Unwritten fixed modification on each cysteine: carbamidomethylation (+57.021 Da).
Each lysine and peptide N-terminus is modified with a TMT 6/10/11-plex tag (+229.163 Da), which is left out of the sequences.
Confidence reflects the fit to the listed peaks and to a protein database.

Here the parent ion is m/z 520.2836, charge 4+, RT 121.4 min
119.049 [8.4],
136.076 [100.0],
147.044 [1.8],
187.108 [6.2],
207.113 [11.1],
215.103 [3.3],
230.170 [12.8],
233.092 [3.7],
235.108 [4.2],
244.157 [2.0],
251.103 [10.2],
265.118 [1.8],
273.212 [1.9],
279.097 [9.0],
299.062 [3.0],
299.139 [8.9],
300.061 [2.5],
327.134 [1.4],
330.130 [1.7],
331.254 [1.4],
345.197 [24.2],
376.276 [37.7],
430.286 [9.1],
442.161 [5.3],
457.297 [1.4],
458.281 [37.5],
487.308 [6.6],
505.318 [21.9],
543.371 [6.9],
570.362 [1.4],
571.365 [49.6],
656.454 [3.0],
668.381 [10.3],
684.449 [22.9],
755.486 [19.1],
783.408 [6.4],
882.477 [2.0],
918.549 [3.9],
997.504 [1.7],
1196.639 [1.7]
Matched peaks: y1 (376.276), y2 (505.318), y3 (668.381), y4 (783.408), y5 (882.477), y6 (997.504), b1 (345.197), b2 (458.281), b3 (571.365), b4 (684.449), b5 (755.486), b6 (918.549), b8 (1196.639), y2-H2O (487.308), y2-H2O 2+ (244.157), a2 (430.286), a3 (543.371), a4 (656.454), internal-DV-CO (187.108), internal-AY-CO (207.113), internal-DV (215.103), internal-AY (235.108), internal-YD-CO (251.103), internal-YD (279.097), internal-YY-CO (299.139), internal-YY (327.134), internal-DVD (330.130), internal-YYD (442.161), imm. Y (136.076), intact tag (230.170)
Best hit: DLLIAYYDVDYEK (very strong)
Chemical formula: C92[13C]8H150N16[15N]2O29; Calculated mass: 2077.1025 Da; Organism: Homo sapiens

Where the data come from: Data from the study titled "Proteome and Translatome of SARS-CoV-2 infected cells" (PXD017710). Organism of origin: Homo sapiens. Experimental condition: run type: fraction series; material: cells; fraction: 4. Digestion was done with trypsin. The mass spectrometer used was Q Exactive HF, with HCD as the fragmentation method.